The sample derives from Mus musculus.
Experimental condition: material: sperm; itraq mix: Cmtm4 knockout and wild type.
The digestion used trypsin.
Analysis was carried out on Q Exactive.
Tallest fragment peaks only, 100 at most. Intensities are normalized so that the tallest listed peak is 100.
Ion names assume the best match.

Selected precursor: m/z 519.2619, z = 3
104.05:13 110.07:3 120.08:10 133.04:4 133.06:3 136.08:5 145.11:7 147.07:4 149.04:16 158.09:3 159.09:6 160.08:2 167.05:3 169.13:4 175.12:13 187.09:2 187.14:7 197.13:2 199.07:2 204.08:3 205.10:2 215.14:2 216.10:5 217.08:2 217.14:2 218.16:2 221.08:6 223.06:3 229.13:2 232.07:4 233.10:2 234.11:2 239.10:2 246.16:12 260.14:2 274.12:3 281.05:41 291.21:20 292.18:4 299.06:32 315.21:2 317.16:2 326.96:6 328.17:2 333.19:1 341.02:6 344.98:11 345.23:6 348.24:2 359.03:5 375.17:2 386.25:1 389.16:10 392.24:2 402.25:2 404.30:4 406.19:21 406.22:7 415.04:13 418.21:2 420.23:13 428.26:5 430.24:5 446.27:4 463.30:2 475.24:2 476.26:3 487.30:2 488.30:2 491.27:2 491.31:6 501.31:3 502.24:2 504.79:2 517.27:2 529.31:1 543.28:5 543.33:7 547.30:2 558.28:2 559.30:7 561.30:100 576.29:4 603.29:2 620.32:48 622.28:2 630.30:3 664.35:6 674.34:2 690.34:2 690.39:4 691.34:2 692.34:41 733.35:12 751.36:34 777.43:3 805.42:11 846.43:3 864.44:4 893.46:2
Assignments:
mz,ion
104.05,immonium M
133.04,immonium C(cam)
145.11,cleaved tag
158.09,y1-NH3
175.12,y1
187.14,int. TI-CO
197.13,int. TI-H2O
199.07,int. TD-H2O
204.08,int. C[Carbamidomethyl]A-CO
205.10,int. MT-CO
215.14,int. TI
217.08,int. TD
218.16,a1
229.13,y2-NH3
232.07,int. C[Carbamidomethyl]A
233.10,int. MT
246.16,b1
260.14,y4++
274.12,int. IC[Carbamidomethyl]
345.23,b2
375.17,int. TIC[Carbamidomethyl]
389.16,y3-NH3
406.19,y3
428.26,b3-H2O
446.27,b3
502.24,y4-NH3
543.28,b4-H2O
561.30,b4
603.29,y5-NH3
620.32,y5
664.35,a5
692.34,b5
733.35,y6-H2O
751.36,y6
777.43,a6
805.42,b6
846.43,y7-H2O
864.44,y7
Leading candidate: [iTRAQ4plex]-TVTDMLMTIC[Carbamidomethyl]AR
Confidence: 99%
Competing matches: none found
Mods: an iTRAQ 4-plex tag on the N-terminus and carbamidomethylation on C10
Elemental formula: C61[13C]3H114N17[15N]O20S3
Matched intensity: 56%
Species: Mus musculus
Measured neutral mass: 1554.764 Da
Order taken from the database: C10-A11